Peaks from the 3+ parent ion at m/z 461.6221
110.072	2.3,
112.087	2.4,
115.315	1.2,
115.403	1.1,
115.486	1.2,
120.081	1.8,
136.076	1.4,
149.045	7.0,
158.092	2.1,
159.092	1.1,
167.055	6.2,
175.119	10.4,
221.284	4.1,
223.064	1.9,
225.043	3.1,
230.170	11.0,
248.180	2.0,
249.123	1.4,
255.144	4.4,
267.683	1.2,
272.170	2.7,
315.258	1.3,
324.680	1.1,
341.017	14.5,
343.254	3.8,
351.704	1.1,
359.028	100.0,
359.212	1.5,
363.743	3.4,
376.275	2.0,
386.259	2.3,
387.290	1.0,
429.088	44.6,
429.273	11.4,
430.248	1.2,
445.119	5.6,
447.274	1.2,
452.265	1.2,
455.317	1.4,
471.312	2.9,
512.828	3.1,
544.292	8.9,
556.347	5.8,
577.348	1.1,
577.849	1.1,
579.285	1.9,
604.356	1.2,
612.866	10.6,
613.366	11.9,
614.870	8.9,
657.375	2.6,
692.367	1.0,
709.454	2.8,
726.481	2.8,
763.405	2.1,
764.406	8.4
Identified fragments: y1 +R (175.119); y2 +P (272.170); y4 +PK[+229.1629] (726.481); y4 2+ (363.743); y7 2+ +ANI (512.828); b1 +[+229.1629]-E (359.212); b2 +A (430.248); b3 +N (544.292); b4 +I (657.375); b6 2+ +PK[+229.1629] (556.347); y1-NH3 (158.092); y2-NH3 (255.144); y4-NH3 (709.454); R-NH3 immonium (112.087); tag ion (230.170)
Top hit: [+229.1629]-EANIPK[+229.1629]PR
Match confidence: 0.90
Next best: none in contention
Modified residues: a TMT 6/10/11-plex tag on the N-terminus and a TMT 6/10/11-plex tag on K6 | Molecular formula: C56[13C]8H109N15[15N]2O16 | Error: -0.2 ppm | Matched intensity: 19% | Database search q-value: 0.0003 | Protein: Protease HtpX homolog (htpX, A0ABX6NEM3) | Protein positions: 80-87 | Precursor neutral mass: 1381.844 Da

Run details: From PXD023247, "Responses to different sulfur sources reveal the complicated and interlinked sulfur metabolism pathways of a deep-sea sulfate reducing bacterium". The sample is from Oceanidesulfovibrio marinus. Conditions of this sample: run type: fraction series; strain: CS1; material: cells. Digestion protease: trypsin. Spectra from Q Exactive Plus, fragmentation method HCD.